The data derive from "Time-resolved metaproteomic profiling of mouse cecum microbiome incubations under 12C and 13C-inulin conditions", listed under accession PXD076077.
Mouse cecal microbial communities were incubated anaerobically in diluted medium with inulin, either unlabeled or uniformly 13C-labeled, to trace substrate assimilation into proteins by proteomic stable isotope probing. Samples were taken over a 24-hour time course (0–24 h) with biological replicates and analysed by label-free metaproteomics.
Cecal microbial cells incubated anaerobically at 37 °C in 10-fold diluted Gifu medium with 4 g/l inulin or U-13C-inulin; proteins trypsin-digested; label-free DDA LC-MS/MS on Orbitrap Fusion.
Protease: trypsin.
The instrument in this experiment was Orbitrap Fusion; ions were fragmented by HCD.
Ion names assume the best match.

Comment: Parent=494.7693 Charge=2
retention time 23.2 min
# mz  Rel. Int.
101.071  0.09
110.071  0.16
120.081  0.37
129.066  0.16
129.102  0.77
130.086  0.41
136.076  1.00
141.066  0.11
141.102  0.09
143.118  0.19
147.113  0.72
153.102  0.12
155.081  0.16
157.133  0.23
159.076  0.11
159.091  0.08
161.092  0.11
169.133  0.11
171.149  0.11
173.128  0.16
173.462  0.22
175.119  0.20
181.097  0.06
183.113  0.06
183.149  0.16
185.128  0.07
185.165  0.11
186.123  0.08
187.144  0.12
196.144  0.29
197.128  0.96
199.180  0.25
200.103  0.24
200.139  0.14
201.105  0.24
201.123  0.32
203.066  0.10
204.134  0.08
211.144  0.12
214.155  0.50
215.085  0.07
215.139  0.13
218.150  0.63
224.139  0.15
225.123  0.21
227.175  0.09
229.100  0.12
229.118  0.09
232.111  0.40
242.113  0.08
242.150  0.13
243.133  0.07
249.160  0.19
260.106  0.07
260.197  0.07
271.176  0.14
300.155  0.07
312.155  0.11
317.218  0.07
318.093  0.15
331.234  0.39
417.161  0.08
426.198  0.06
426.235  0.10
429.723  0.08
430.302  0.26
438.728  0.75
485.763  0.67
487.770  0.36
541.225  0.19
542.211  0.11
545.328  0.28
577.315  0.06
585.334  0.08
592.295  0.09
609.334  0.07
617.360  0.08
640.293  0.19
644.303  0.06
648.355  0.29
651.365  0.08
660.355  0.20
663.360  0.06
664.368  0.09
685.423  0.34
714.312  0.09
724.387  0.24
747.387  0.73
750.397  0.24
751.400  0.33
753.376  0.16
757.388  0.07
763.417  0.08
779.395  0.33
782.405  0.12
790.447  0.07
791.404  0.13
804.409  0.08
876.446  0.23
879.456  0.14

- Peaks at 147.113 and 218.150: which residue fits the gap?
  The step is 71.037; alanine (A) has residue mass 71.037 and matches it.

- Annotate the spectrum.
  - 147.113: y1
- 218.150: y2
- 331.234: y3
- 430.302: y4
- 545.328: y5
- 660.355: y6
- 747.387: y7
- 242.150: b2
- 129.102: y1-H2O
- 130.086: y1-NH3
- 200.139: y2-H2O
- 201.123: y2-NH3
- 224.139: b2-H2O
- 225.123: b2-NH3
- 312.155: b3-NH3
- 426.198: b4-H2O
- 541.225: b5-H2O
- 542.211: b5-NH3
- 640.293: b6-H2O
- 753.376: b7-H2O
- 101.071: a1
- 214.155: a2
- 485.763: precursor-H2O 2+
- 318.093: int(SDD)
- 417.161: int(SDDV)

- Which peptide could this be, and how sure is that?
  - QLSDDVLAK | very high

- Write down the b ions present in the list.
  b2.

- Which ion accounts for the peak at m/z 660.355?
  m/z 660.355 corresponds to y6, i.e. the last 6 residues (DDVLAK), charge 1+.